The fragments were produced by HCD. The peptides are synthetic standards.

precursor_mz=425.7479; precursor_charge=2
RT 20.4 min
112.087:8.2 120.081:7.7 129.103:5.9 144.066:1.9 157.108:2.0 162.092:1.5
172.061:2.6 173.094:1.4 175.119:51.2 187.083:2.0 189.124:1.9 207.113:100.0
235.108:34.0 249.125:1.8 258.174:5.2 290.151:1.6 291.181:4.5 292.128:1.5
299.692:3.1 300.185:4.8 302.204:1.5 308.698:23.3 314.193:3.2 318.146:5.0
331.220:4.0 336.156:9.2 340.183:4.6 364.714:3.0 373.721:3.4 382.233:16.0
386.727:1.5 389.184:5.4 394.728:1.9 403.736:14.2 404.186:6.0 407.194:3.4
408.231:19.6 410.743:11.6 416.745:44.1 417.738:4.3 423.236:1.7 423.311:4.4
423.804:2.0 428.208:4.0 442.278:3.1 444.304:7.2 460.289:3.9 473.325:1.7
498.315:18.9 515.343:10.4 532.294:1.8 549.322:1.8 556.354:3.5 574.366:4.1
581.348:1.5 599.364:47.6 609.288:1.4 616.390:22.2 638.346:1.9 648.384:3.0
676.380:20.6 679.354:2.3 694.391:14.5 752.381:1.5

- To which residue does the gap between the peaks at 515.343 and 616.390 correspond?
  A residue mass of 101.048, that of threonine (T), matches the observed gap of 101.047.

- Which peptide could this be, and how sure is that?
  {"SFTALRR": "99%"}

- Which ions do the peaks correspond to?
  - 175.119: y1
- 331.220: y2
- 444.304: y3
- 515.343: y4
- 258.174: y4²⁺
- 616.390: y5
- 308.698: y5²⁺
- 382.233: y6²⁺
- 235.108: b2
- 336.156: b3
- 407.194: b4
- 676.380: b6
- 157.108: y1-H2O
- 314.193: y2-NH3
- 498.315: y4-NH3
- 599.364: y5-NH3
- 299.692: y5-H2O²⁺
- 300.185: y5-NH3²⁺
- 373.721: y6-NH3²⁺
- 318.146: b3-H2O
- 389.184: b4-H2O
- 207.113: a2
- 648.384: a6
- 416.745: precursor-H2O²⁺
- 173.094: int(TA)
- 249.125: int(FT)
- 442.278: int(TALR)
- 112.087: immonium R-NH3
- 120.081: immonium F

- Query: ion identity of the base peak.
  The peak at m/z 207.113 is assigned to a2, which represents the first 2 residues (SF), charge 1+, minus CO.

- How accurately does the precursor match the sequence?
  The expected m/z is 425.7483, making the error -1.0 ppm.